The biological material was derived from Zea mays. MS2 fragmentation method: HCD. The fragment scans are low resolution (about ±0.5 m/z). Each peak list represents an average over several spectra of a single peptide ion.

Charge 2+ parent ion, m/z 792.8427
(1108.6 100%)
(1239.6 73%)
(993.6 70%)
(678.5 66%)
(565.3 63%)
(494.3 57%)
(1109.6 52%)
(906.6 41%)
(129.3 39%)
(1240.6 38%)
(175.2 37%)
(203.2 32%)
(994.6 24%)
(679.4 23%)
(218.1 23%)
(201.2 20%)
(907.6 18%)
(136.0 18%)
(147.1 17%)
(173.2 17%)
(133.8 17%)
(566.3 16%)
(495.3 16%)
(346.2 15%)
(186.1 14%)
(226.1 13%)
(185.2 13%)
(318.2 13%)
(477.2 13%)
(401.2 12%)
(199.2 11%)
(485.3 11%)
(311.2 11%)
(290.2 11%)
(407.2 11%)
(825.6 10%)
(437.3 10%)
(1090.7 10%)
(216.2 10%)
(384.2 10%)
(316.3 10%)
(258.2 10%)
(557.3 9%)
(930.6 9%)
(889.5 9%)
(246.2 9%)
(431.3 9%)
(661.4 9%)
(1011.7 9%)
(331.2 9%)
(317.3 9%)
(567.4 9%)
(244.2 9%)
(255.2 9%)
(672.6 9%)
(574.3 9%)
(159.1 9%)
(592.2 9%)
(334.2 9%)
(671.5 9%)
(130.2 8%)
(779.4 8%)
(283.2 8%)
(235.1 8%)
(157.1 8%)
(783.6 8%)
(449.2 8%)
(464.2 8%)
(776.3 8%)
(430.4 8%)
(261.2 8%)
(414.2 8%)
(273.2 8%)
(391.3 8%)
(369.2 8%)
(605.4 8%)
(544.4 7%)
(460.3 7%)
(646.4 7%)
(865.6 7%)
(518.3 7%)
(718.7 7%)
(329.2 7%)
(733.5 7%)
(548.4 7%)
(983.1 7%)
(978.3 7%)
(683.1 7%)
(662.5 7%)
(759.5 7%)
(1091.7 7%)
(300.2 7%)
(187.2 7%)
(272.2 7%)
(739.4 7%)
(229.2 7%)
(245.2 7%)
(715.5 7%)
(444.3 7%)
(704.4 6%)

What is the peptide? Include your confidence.
GAGC(+57.02)MDSDILAGFDR - firm, 99%

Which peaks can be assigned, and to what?
175.2 is y1; 290.2 is y2; 437.3 is y3; 494.3 is y4; 565.3 is y5; 678.5 is y6; 906.6 is y8; 993.6 is y9; 1108.6 is y10; 1239.6 is y11; 129.3 is b2; 186.1 is b3; 346.2 is b4; 477.2 is b5; 592.2 is b6; 157.1 is y1-H2O; 272.2 is y2-H2O; 273.2 is y2-NH3; 548.4 is y5-NH3; 329.2 is b4-NH3; 574.3 is b6-H2O; 776.3 is b8-H2O; 318.2 is a4; 449.2 is a5; 889.5 is y8-NH3 or b9-H2O; 495.3 is y4 isotope; 566.3 is y5 isotope; 907.6 is y8 isotope; 994.6 is y9 isotope; 1109.6 is y10 isotope; 1240.6 is y11 isotope

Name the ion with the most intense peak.
The ion y10 gives the peak at m/z 1108.6; it corresponds to the last 10 residues (DSDILAGFDR), charge 1+.

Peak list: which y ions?
y1, y2, y3, y4, y5, y6, y8, y9, y10 and y11.